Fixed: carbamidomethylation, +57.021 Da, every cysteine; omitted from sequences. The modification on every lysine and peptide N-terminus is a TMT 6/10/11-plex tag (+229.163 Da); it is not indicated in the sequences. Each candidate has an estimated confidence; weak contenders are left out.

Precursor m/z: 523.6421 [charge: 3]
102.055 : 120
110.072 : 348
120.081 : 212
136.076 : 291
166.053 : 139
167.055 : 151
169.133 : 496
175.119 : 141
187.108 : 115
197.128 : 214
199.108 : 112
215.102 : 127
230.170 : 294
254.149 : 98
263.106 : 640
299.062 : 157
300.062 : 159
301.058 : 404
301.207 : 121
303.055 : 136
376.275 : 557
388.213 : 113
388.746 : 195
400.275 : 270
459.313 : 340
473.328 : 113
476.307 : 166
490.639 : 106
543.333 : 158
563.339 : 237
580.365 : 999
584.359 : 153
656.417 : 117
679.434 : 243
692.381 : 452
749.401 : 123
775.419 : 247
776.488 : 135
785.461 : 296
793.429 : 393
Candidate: AVYETPVGFK (prob. 99%)
PTMs: only the fixed ones | Chemical formula: C69[13C]8H119N13[15N]2O19 | Calculated mass: 1567.9016 Da | Share of listed intensity explained: 58% | Precursor neutral mass: 1567.904 Da | Residues the ladder does not order: G8-F9
Identified fragments: imm. E (102.055); imm. F (120.081); imm. Y (136.076); internal PV-28 (169.133); internal PV (197.128); internal TP (199.108); tag ion (230.170); internal PVG (254.149); b1 (301.207); y1 (376.275); y5^2 (388.746); b2 (400.275); b3 (563.339); y3 (580.365); y4 (679.434); b4 (692.381); b5-18 (775.419); y5 (776.488); b5 (793.429)

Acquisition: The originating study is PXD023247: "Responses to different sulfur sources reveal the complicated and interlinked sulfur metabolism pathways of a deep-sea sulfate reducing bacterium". Sample species: Oceanidesulfovibrio marinus. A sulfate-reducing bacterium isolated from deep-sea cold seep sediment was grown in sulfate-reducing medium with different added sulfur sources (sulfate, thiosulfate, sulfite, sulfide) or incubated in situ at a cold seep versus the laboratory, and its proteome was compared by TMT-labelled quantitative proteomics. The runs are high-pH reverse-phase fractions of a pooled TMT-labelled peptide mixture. The proteins had been digested by trypsin. Which instrument and fragmentation? Q Exactive Plus and HCD.